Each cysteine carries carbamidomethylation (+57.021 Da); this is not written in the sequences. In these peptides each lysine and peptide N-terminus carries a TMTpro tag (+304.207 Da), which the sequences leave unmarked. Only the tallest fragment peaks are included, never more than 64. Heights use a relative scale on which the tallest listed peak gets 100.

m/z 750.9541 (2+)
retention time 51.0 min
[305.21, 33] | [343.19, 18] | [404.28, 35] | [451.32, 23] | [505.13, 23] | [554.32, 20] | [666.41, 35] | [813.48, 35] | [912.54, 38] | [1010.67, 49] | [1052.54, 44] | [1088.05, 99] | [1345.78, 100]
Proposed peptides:
- VNAVFSQK (99%)
Matched intensity: 36%; From protein: MyoD family inhibitor domain-containing protein (MDFIC, Q9P1T7); Species: Homo sapiens; Measured neutral mass: 1499.894 Da; Residues whose order the peaks leave open: N2-A3, S6-Q7
Ion assignments: {"y5+": 912.54, "y3+": 666.41, "y4+": 813.48, "b1+": 404.28, "whole tag": 305.21, "y1+": 451.32}

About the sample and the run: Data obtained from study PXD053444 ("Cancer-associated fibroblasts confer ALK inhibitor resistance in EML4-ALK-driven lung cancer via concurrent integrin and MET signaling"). Source species: Homo sapiens. Experimental condition: run type: fraction series; extract: whole proteome (no phospho-enrichment); tmt channels: vehicle (DMSO) or ALK inhibitor (AL1), monoculture or coculture with fibroblasts, 4 replicates each; fraction: 24. Peptides were generated by digestion with trypsin. The instrument in this experiment was Q Exactive.